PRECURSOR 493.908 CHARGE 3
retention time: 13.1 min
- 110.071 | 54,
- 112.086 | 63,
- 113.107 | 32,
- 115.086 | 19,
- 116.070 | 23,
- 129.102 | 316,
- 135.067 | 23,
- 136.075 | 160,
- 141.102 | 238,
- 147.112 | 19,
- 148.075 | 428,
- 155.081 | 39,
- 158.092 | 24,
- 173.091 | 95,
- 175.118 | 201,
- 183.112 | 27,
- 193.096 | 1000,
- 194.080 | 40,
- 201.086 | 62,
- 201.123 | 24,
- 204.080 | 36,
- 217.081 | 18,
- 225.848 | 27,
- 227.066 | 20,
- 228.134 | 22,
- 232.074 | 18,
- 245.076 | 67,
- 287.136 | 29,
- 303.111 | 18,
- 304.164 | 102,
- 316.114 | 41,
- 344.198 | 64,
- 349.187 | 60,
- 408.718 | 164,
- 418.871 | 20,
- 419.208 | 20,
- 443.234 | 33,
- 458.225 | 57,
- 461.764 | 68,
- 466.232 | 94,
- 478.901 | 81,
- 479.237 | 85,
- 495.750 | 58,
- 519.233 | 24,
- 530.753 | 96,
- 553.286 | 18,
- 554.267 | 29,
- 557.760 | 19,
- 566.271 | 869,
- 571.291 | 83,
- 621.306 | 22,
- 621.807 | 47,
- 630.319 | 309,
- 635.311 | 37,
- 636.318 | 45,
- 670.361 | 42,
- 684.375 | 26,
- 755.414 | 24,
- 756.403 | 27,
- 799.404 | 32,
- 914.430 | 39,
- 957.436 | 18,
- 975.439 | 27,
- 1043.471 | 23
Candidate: (+57.02)-YKAEDEVQRER
Confidence: 0.85
PTMs: carbamidomethylation on the N-terminus
Elemental formula: C61H98N20O23
Species: Homo sapiens
Stretches of unproven order: V7-R9
Marked peaks: y1 = 175.118; y2 = 304.164; y5 2+ = 344.198; y6 2+ = 408.718; y7 2+ = 466.232; y8 2+ = 530.753; y9 2+ = 566.271; y10 2+ = 630.319; b2 = 349.187; y1-NH3 = 158.092; y2-NH3 = 287.136; y3-NH3 = 443.234; y4-NH3 = 571.291; y5-NH3 = 670.361; y6-NH3 = 799.404; y7-NH3 = 914.430; y8-NH3 = 1043.471; y9-NH3 2+ = 557.760; y10-NH3 2+ = 621.807; a1 = 193.096; AE-CO internal = 173.091; AE internal = 201.086; ED-CO internal = 217.081; ED-H2O internal = 227.066; VQ internal = 228.134; ED internal = 245.076; AED internal = 316.114; imm R-NH3 = 112.086; imm Y = 136.075

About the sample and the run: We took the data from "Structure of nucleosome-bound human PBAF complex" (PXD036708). The origin of the sample is Homo sapiens. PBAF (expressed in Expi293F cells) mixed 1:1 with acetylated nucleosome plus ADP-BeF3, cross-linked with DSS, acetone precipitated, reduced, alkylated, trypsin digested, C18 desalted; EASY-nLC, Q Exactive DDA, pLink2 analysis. Sample conditions: strain: Expi293F; material: purified recombinant PBAF complex bound to acetylated nucleosome; treatment: DSS cross-linking with ADP-BeF3. The protein sample was treated with trypsin for digestion. MS instrument: Q Exactive | fragmentation: HCD.